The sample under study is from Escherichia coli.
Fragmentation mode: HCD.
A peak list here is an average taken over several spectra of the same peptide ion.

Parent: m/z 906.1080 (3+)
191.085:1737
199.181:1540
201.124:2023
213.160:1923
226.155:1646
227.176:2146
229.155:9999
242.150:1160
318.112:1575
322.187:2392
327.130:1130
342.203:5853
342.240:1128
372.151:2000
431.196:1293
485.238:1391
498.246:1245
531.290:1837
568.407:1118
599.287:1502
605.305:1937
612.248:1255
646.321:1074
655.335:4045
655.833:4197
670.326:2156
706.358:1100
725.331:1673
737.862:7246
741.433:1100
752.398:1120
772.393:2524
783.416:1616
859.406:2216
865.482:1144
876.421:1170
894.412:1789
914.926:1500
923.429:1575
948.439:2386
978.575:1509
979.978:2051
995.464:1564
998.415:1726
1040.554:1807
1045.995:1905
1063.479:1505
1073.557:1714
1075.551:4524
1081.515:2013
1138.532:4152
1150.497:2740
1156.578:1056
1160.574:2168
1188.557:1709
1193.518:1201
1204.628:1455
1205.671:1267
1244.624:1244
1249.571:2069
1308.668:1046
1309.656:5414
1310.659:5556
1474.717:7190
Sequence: LDLVDAMIQGADPKVSDSQSDQVER
ID confidence: near certain
Other candidates: none close
PTMs: none; Elemental formula: C112H186N32O44S; Theoretical neutral mass: 2715.3021 Da; Bond coverage: 12 of 24; Protein: Dihydroxy-acid dehydratase (ilvD, P05791); Organism: Escherichia coli; Residues the ladder does not order: L1-L3, D5-M7, G10-D12, P13-K14, S18-S20, Q22-R25
Peak annotations: 531.290 [y_4], 646.321 [y_5], 948.439 [y_8], 1063.479 [y_9], 1150.497 [y_10], 1249.571 [y_11], 1474.717 [y_13], 737.862 [y_13++], 859.406 [y_16++], 923.429 [y_17++], 979.978 [y_18++], 1138.532 [y_21++], 342.203 [b_3], 914.926 [y_17-NH3++], 201.124 [a_2], 318.112 [internal DAM], 372.151 [internal QGAD], 431.196 [internal DAMI]